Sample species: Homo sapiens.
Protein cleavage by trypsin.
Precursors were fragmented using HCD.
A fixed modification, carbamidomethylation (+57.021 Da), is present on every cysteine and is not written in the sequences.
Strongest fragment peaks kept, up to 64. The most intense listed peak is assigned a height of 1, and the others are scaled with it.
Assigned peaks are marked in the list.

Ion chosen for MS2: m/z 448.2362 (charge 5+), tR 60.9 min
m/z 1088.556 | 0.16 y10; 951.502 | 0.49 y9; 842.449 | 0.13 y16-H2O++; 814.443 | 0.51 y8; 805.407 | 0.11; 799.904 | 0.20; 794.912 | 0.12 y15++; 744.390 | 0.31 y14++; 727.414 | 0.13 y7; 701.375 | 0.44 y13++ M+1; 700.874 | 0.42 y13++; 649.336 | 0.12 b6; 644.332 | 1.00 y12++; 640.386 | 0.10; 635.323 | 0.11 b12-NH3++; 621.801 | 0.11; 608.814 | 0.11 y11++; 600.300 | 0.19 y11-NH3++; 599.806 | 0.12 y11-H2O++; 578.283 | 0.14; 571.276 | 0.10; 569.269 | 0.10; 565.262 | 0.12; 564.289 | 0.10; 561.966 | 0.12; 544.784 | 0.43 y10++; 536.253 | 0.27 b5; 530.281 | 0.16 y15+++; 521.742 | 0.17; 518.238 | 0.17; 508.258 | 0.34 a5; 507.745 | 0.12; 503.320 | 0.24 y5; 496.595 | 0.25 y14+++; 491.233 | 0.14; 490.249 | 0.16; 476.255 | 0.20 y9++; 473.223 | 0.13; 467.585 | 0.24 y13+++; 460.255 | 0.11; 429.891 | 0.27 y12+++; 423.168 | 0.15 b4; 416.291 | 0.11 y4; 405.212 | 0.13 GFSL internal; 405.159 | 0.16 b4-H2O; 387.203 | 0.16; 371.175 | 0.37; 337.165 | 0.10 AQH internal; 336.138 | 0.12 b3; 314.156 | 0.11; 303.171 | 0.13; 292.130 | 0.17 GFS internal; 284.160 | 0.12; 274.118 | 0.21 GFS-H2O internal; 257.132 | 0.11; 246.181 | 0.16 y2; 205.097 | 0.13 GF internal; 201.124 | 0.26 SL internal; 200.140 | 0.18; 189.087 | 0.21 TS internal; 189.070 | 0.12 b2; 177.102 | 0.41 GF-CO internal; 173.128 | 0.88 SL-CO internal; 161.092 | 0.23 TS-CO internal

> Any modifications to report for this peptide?
No reportable modification.

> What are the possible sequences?
MGFSLLTSLAQHHSSHSGLVK (prob. 99%)

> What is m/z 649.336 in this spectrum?
The ion at m/z 649.336 is b6, corresponding to the first 6 residues (MGFSLL), charge 1+.

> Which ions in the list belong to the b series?
b2, b3, b4, b5 and b6.

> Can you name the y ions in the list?
y2, y4, y5, y7, y8, y9, y10, y11, y12, y13, y14 and y15.